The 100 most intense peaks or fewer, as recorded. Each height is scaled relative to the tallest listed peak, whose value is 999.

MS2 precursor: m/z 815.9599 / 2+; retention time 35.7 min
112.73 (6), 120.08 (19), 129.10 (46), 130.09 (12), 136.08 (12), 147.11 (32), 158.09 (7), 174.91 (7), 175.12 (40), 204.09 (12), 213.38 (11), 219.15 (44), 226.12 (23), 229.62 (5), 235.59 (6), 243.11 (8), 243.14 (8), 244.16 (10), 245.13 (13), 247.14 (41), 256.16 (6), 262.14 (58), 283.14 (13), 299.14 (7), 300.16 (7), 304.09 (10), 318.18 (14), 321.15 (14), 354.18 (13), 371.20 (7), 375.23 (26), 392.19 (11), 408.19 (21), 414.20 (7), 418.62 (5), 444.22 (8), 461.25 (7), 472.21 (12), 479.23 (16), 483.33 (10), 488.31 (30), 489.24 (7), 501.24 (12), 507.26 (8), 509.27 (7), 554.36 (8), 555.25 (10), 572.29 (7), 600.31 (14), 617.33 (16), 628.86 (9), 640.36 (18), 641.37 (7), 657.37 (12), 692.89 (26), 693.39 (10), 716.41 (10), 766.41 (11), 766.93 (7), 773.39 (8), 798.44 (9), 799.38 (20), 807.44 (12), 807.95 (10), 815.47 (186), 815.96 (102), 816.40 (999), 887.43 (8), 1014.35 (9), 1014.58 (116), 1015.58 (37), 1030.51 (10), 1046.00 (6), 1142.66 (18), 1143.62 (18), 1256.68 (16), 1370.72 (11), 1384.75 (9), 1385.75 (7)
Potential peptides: none found
Precursor neutral mass: 1629.905 Da

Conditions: Organism: Maribacter sp. MAR_2009_72. Recorded for this sample: strain: MAR_2009_72 (DSM 29384); material: cells; medium: HaHa_100V with 0.3 g/L casamino acids; treatment: galactose; dose: 2 g/L; time: harvest at OD600 0.25. Cleavage enzyme: trypsin. Instrument: Q Exactive HF (fragmentation by HCD).